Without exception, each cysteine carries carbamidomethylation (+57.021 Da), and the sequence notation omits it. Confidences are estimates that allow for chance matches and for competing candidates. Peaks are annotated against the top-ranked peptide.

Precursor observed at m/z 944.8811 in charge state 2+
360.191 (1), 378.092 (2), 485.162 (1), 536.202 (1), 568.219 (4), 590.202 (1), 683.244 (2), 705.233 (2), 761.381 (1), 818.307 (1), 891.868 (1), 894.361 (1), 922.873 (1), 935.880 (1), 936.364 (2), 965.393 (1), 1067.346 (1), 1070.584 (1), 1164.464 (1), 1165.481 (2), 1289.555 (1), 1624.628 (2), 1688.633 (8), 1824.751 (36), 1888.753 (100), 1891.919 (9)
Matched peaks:
568.219  y4
683.244  y5
1289.555  y10
1688.633  y13
894.361  y14++
485.162  b4
818.307  b7
1624.628  y13-CH4SO
935.880  precursor-H2O++
936.364  precursor-NH3++
1888.753  precursor
Best hit: TVM(ox)DDFAQFLDTCCK and a sodium ion in place of a proton (+21.982 Da), position not fixed by the fragments
How sure: 0.40
Observed mass: 1887.748 Da

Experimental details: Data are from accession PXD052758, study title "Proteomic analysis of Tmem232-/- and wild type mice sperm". Derived from Mus musculus. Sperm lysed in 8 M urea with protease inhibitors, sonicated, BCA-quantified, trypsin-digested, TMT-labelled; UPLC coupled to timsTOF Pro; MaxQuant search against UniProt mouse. Sample conditions: material: sperm from caudal epididymis; time: 8 weeks old; multiplexed genotypes: Tmem232 knockout and wild type. Digestion: trypsin. Tandem mass spectra were obtained on timsTOF Pro. Peaks come from MaxQuant's processed lists, in which most multiply charged fragments are given as 1+.